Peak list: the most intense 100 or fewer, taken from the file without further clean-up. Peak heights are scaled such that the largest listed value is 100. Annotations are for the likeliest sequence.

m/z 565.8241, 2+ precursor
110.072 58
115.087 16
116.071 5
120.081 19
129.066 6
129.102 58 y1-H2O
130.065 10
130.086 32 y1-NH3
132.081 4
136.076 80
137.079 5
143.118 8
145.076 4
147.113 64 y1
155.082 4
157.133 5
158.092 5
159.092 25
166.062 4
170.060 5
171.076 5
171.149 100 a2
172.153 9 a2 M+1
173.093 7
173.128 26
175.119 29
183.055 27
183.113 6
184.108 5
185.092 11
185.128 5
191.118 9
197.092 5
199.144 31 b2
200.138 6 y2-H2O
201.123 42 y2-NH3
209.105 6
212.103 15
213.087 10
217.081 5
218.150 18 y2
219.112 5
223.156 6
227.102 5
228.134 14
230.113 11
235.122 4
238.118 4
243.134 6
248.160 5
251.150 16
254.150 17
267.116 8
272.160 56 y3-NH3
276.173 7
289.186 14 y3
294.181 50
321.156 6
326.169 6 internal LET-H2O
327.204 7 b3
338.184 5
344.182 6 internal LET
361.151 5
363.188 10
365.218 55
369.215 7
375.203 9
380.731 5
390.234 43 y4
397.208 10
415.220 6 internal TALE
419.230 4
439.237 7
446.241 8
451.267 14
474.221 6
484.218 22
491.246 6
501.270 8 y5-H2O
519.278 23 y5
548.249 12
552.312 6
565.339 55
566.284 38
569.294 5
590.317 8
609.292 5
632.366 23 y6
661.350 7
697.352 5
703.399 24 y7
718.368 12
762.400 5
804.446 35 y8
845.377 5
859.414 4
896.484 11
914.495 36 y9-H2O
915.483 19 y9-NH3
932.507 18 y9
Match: VVQTALETAAK
Reliability: 99%
Mods: none
Molecular formula: C49H87N13O17
Error: -0.6 ppm
Intensity explained: 42%
Neutral mass: 1129.634 Da

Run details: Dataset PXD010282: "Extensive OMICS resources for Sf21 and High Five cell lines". Organisms in this study: Spodoptera frugiperda and Trichoplusia ni. The digest was prepared with trypsin. The peak lists were processed by MaxQuant, which moves fragments of known charge to their 1+ m/z.